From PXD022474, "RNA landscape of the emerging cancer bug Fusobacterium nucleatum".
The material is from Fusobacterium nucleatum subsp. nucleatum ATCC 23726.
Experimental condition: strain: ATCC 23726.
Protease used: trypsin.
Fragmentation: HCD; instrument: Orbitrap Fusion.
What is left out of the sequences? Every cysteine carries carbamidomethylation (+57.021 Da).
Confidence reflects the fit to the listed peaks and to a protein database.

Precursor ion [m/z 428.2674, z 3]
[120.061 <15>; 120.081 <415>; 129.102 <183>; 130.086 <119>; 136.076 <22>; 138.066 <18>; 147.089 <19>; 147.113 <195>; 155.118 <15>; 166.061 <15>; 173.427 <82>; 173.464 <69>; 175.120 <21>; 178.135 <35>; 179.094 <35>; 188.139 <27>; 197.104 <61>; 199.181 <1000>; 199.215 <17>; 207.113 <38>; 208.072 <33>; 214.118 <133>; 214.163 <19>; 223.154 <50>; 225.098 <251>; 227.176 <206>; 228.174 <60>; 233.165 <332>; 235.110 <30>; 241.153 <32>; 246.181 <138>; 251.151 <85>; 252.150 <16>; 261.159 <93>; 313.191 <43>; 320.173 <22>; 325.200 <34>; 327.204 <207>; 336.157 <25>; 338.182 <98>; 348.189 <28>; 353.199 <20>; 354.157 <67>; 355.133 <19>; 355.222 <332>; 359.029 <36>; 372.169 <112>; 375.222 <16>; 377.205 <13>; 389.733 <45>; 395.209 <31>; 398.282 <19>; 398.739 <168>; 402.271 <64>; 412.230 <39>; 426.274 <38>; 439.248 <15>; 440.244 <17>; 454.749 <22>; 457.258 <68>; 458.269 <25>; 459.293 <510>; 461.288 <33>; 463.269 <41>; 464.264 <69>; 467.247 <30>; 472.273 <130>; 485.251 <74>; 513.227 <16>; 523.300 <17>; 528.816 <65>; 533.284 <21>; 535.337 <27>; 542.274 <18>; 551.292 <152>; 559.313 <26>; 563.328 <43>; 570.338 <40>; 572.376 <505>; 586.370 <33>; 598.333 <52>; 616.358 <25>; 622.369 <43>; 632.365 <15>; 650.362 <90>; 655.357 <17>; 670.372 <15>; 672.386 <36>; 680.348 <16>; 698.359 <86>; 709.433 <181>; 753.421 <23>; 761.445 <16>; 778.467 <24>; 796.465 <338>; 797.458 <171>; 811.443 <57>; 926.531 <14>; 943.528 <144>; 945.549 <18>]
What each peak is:
147.113  y1
246.181  y2
402.271  y3
459.293  y4
572.376  y5
709.433  y6
355.222  y6++
796.465  y7
398.739  y7++
943.528  y8
472.273  y8++
528.816  y9++
227.176  b2
129.102  y1-H2O
130.086  y1-NH3
389.733  y7-H2O++
463.269  y8-H2O++
199.181  a2
197.104  internal SH-CO
207.113  internal FS-CO
214.118  internal GK[Formyl]
223.154  internal HL-CO
225.098  internal SH
233.165  internal LF-CO
235.110  internal FS
251.151  internal HL
261.159  internal LF
320.173  internal SHL-H2O
327.204  internal LGK[Formyl]
338.182  internal SHL
354.157  internal FSH-H2O
372.169  internal FSH
426.274  internal LGK[Formyl]V
464.264  internal HLGK[Formyl]
485.251  internal LFSH
120.081  imm F
Call: LILFSHLGK[Formyl]VK (probable, 90%)
Modifications: formylation on K9 | Elemental formula: C62H103N15O14 | Calculated monoisotopic mass: 1281.7809 Da | Share of listed intensity explained: 75% | Bonds covered: 9 of 10 | Protein's organism: Fusobacterium nucleatum